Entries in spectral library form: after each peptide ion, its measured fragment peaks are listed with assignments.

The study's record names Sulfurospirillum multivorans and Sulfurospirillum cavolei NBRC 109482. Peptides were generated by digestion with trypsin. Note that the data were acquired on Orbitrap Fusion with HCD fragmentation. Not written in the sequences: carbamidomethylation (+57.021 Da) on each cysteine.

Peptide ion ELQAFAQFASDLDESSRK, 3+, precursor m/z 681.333
101.071 41 imm Q
120.081 175 imm F
129.066 78
129.102 71 y_1-H2O
136.076 57
141.066 29
147.113 52 y_1
155.082 46
172.108 74 QA-CO internal
173.128 29
173.452 49
182.092 27
183.077 70
191.118 167 AF-CO internal
197.129 371
200.103 370 QA internal
201.123 26
215.139 676 a_2
219.113 242 AF internal
225.124 330 b_2-H2O
231.113 23
242.150 132 LQ internal
243.134 134 b_2
248.140 44 QF-CO internal
274.103 23 ASD internal
276.134 46 QF internal
290.150 73 AFA internal
302.150 53
307.177 42
325.187 66
330.145 155
336.156 25
341.182 36
347.172 365 QAF internal
353.182 999 b_3-H2O
371.193 135 b_3
373.187 38
375.167 24
379.198 66
390.214 23
390.246 48 y_3
401.182 103
407.193 57
417.720 56 y_7^2+
418.209 137 QAFA internal
421.172 25 FASD internal
424.219 333 b_4-H2O
442.230 55 b_4
475.233 32 y_8^2+
477.279 146 y_4
494.240 36 FAQF internal
518.750 115 y_9^2+
528.258 37
529.241 58
537.283 29
546.268 27
548.251 29
554.268 146 y_10^2+
565.278 74
571.288 54 b_5-H2O
581.837 26
594.621 161
606.322 262 y_5
618.803 23 y_11-H2O^2+
627.803 378 y_11^2+
636.316 27
642.326 23 b_6-H2O
674.315 30
676.309 43
683.320 346 y_12-NH3^2+
691.832 240 y_12^2+
709.833 94
718.345 35 y_13-H2O^2+
718.843 37 y_13-NH3^2+
721.349 289 y_6
727.351 695 y_13^2+
792.375 38 y_14-NH3^2+
800.885 552 y_14^2+
827.387 24
827.892 46 y_15-NH3^2+
834.433 274 y_7
836.404 541 y_15^2+
891.428 99 y_16-H2O^2+
891.923 257 y_16-NH3^2+
900.433 183 y_16^2+
908.398 42
948.424 28
949.461 207 y_8
979.435 34
1017.559 23
1018.482 41 y_9-H2O
1036.492 551 y_9
1089.518 45 y_10-H2O
1107.529 518 y_10
1126.504 25
1236.590 28 y_11-H2O
1254.598 414 y_11
1365.634 28 y_12-NH3
1382.657 53 y_12
1453.694 48 y_13
Posterior probability: 99%